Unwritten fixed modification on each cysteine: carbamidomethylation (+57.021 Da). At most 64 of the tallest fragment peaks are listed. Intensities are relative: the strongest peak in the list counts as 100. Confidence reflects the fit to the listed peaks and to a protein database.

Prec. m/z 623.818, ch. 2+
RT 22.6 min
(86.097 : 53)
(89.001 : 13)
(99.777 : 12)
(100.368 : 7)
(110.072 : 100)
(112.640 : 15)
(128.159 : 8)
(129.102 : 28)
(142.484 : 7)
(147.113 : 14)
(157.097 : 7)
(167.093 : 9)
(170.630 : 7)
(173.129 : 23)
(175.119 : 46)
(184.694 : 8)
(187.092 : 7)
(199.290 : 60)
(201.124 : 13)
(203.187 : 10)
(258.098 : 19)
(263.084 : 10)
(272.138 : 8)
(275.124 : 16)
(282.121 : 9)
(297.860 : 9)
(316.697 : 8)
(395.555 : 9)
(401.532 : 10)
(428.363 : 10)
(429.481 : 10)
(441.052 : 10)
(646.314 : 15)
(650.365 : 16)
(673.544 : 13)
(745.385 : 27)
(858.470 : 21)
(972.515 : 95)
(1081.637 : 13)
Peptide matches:
* HHNIVEVNER | 99%
Mods: none
Elemental formula: C52H83N19O17
Monoisotopic mass: 1245.6214 Da
Matched intensity: 48%
Bond coverage: 5 of 9
Order not shown by the fragments: E6-E9
Fragment assignments:
(86.097 : 53) (L/I immonium)
(89.001 : 13) (unassigned)
(99.777 : 12) (unassigned)
(100.368 : 7) (unassigned)
(110.072 : 100) (H immonium)
(112.640 : 15) (unassigned)
(128.159 : 8) (unassigned)
(129.102 : 28) (unassigned)
(142.484 : 7) (unassigned)
(147.113 : 14) (unassigned)
(157.097 : 7) (unassigned)
(167.093 : 9) (unassigned)
(170.630 : 7) (unassigned)
(173.129 : 23) (unassigned)
(175.119 : 46) (y_1+)
(184.694 : 8) (unassigned)
(187.092 : 7) (unassigned)
(199.290 : 60) (unassigned)
(201.124 : 13) (unassigned)
(203.187 : 10) (unassigned)
(258.098 : 19) (unassigned)
(263.084 : 10) (unassigned)
(272.138 : 8) (unassigned)
(275.124 : 16) (b_2+)
(282.121 : 9) (unassigned)
(297.860 : 9) (unassigned)
(316.697 : 8) (unassigned)
(395.555 : 9) (unassigned)
(401.532 : 10) (unassigned)
(428.363 : 10) (unassigned)
(429.481 : 10) (unassigned)
(441.052 : 10) (unassigned)
(646.314 : 15) (y_5+)
(650.365 : 16) (unassigned)
(673.544 : 13) (unassigned)
(745.385 : 27) (y_6+)
(858.470 : 21) (y_7+)
(972.515 : 95) (y_8+)
(1081.637 : 13) (unassigned)

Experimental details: The biological source of the sample is Schistosoma mansoni. Conditions of this sample: material: esophageal fragment; time: adult, 45 days after mouse infection. Peptides were produced with trypsin as the protease.